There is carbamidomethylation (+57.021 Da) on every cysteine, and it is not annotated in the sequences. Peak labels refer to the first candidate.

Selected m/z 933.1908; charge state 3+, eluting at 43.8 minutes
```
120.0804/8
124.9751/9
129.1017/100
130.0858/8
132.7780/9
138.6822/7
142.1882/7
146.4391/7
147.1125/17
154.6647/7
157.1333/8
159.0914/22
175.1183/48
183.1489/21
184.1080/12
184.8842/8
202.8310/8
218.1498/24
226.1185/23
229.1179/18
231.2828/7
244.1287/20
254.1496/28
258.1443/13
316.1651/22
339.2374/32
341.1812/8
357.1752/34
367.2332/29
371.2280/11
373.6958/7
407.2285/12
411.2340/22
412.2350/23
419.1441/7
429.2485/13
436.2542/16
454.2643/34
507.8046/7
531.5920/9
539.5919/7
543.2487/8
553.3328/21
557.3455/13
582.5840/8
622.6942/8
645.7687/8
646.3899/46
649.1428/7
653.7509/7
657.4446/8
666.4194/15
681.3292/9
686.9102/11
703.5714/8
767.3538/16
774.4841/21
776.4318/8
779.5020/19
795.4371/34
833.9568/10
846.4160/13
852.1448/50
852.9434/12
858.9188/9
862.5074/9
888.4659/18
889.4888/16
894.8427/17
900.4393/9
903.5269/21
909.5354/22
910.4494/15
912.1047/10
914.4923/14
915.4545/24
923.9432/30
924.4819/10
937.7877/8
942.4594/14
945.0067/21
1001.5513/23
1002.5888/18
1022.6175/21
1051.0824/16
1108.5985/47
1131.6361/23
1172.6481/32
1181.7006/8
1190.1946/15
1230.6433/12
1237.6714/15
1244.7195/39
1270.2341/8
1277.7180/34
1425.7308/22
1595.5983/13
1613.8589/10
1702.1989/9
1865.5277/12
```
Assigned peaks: 120.0804 -> Imm-F, 129.1017 -> y1-H2O, 130.0858 -> y1-NH3, 147.1125 -> y1, 218.1498 -> y2, 226.1185 -> b2-H2O, 244.1287 -> b2, 316.1651 -> int PFA, 339.2374 -> int KPL, 341.1812 -> b3, 371.2280 -> int KIE, 429.2485 -> int PFAI, 436.2542 -> b4-H2O, 454.2643 -> b4, 553.3328 -> int PLKDV, 646.3899 -> y6, 666.4194 -> int PLKDVI, 686.9102 -> y12++, 774.4841 -> y7, 795.4371 -> y14++, 833.9568 -> b15++, 852.1448 -> y23+++, 852.9434 -> y15++, 888.4659 -> y16++, 894.8427 -> y24+++, 903.5269 -> y8, 909.5354 -> b8, 945.0067 -> y17++, 1001.5513 -> y18++, 1002.5888 -> y9, 1022.6175 -> b9, 1051.0824 -> y19++, 1108.5985 -> y20++, 1131.6361 -> y10, 1172.6481 -> y21++, 1244.7195 -> y11, 1277.7180 -> y23++, 1425.7308 -> b13
First choice: DKPLKDVIIADCGKIEVEKPFAIAK
Confidence: high
PTMs: only the fixed ones
Chemical formula: C127H213N31O37S
Theoretical neutral mass: 2796.5459 Da
Precursor mass error: +1.7 ppm
Bonds covered: 20 of 24
From protein: Peptidyl-prolyl cis-trans isomerase B (PPIB, P23284)
Location: 191-215
Protein's organism: Homo sapiens

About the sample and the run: Species: Homo sapiens. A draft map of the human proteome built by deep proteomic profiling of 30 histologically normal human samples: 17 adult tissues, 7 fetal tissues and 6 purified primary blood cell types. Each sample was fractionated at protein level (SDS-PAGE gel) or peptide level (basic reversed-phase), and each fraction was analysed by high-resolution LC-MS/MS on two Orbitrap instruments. Recorded for this sample: clinical group: histologically normal; time: fetal; material: testis; extract: basic reversed-phase peptide fractionation; method: basic reversed-phase fractionation, LTQ Orbitrap Elite; fraction: 29. Cleavage enzyme: trypsin. Ions fragmented via HCD.